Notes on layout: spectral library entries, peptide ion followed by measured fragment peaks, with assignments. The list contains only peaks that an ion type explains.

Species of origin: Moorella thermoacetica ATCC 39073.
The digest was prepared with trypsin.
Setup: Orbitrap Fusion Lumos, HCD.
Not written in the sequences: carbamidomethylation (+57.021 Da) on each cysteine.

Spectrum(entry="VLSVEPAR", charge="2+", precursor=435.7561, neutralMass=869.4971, mz=[141.103,158.093,159.113,169.098,173.129,175.119,185.165,187.108,201.124,213.160,229.131,282.181,300.194,326.182,343.209,454.241,455.230,472.252,571.321,640.345,641.327,658.353,753.428,771.437], i=[0.01,0.03,0.07,0.02,0.03,0.20,0.40,0.03,0.05,0.11,0.02,0.04,0.02,0.10,0.23,0.03,0.01,0.13,0.13,0.03,0.02,1.00,0.02,0.12], annotation=["internal-PA-CO","y1-NH3","internal-SV-CO","internal-PA","internal-LS-CO","y1","a2","internal-SV","internal-LS","b2","y2-NH3","b3-H2O","b3","y3-NH3","y3","y4-H2O","y4-NH3","y4","y5","y6-H2O","y6-NH3","y6","y7-H2O","y7"])
P(correct): 99%